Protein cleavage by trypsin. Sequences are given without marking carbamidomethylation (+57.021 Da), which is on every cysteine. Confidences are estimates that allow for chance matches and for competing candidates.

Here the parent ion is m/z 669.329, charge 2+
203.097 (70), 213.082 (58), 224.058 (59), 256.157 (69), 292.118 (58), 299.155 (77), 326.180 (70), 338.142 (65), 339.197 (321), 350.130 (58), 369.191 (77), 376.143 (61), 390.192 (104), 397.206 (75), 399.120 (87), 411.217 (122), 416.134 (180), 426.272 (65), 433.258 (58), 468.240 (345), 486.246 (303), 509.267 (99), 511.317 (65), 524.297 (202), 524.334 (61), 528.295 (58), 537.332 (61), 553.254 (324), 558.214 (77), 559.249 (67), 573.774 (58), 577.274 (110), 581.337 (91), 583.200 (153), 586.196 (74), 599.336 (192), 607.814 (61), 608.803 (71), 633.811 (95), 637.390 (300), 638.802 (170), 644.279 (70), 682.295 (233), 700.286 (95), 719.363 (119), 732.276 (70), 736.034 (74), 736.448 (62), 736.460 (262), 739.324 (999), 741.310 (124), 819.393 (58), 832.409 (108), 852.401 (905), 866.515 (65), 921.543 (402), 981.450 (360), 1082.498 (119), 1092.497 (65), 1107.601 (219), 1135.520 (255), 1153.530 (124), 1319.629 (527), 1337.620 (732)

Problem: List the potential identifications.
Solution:
1) ALATELGEYGADK | firm

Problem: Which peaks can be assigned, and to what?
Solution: 339.20 b4-H2O, 350.13 int(GEY), 390.19 y4, 468.24 b5-H2O, 486.25 b5, 553.25 y5, 577.27 y11²⁺, 581.34 b6-H2O, 599.34 b6, 633.81 y12²⁺, 682.30 y6, 739.32 y7, 852.40 y8, 981.45 y9, 1082.50 y10, 1135.52 y11-H2O, 1153.53 y11

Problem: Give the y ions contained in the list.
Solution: y4, y5, y6, y7, y8, y9, y10, y11 and y12.

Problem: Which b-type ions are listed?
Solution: b5 and b6.

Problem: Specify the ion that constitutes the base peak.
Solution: At m/z 739.324: y7, corresponding to the last 7 residues (GEYGADK), charge 1+.